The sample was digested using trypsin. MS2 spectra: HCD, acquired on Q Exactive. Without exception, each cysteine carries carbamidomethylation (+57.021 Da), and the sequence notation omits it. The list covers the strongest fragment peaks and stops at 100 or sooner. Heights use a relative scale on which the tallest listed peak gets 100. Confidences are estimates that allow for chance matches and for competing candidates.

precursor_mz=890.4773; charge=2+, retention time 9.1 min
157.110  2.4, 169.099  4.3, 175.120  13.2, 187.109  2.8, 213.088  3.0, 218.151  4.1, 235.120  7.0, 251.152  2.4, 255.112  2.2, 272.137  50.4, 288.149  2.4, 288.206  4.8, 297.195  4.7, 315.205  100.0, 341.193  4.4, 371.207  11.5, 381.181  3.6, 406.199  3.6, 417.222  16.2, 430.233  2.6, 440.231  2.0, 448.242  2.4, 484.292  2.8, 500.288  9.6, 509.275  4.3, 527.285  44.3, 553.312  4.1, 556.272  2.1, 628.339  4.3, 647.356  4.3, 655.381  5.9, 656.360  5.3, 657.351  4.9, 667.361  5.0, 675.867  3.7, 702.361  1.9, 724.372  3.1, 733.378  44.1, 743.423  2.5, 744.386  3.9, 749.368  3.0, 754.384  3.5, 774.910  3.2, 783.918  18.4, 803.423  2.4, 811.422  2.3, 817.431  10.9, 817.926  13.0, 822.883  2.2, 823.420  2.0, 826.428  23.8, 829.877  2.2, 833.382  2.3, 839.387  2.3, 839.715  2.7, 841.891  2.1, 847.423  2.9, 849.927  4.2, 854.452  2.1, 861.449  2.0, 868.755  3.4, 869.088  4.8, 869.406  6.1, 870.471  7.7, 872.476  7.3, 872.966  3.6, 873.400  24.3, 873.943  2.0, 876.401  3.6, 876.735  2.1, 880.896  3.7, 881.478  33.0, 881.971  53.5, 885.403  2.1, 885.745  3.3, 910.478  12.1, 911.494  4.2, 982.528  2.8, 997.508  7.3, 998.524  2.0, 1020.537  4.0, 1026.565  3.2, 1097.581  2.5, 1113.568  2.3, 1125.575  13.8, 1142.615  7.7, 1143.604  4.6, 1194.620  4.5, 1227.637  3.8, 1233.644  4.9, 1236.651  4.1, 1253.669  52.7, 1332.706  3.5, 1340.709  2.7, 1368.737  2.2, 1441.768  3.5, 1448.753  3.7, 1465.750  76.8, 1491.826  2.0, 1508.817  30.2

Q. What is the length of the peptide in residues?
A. Length: 17 residues.

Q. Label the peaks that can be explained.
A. 218.151 is y2, 315.205 is y3, 430.233 is y4, 527.285 is y5, 655.381 is y6, 870.471 is y8, 1026.565 is y10, 1227.637 is y12, 1340.709 is y13, 1508.817 is y15, 272.137 is b2, 440.231 is b4, 553.312 is b5, 667.361 is b6, 754.384 is b7, 811.422 is b8, 910.478 is b9, 997.508 is b10, 1125.575 is b11, 1253.669 is b12, 675.867 is b13^2, 1465.750 is b14, 733.378 is b14^2, 817.431 is b16^2, 297.195 is y3-H2O, 509.275 is y5-H2O, 803.423 is y16-H2O^2, 255.112 is b2-NH3, 1236.651 is b12-NH3, 1332.706 is b13-H2O, 724.372 is b14-H2O^2, 341.193 is a3, 1097.581 is a11, 881.478 is precursor-H2O^2, 881.971 is precursor-NH3^2, 169.099 is int(PA), 187.109 is int(VS), 213.088 is int(DP), 381.181 is int(PDPA), 817.926 is b16^2 M+1

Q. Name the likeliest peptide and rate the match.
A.
* RDPALNSGVSQKPDPAK: 99%

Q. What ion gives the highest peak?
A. Assignment for m/z 315.205: y3, i.e. the last 3 residues (PAK), charge 1+.

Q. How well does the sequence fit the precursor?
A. By calculation the m/z is 890.4710, which means an error of +7.0 ppm.

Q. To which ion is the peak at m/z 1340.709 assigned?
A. The ion y13 accounts for m/z 1340.709: the last 13 residues (LNSGVSQKPDPAK), charge 1+.